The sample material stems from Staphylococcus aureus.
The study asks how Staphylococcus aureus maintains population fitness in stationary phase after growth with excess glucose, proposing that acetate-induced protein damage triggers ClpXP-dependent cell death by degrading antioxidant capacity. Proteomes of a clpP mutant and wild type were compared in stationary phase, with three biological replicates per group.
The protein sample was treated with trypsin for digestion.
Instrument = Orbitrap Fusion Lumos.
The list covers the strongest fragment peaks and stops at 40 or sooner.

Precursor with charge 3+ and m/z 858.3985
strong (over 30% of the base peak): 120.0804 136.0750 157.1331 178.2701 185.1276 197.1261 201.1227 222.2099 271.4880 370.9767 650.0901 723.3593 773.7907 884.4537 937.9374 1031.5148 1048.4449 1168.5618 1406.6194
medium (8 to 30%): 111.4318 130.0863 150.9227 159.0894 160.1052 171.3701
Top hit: ALNDGDIDMNAFQHFAFLDQYK (confidence 60%)
Fragment matches:
- 120.0804: immonium F
- 130.0863: y1-NH3
- 136.0750: immonium Y
- 157.1331: a2
- 185.1276: b2
- 884.4537: y7
- 937.9374: y15++
- 1031.5148: y8
- 1168.5618: y9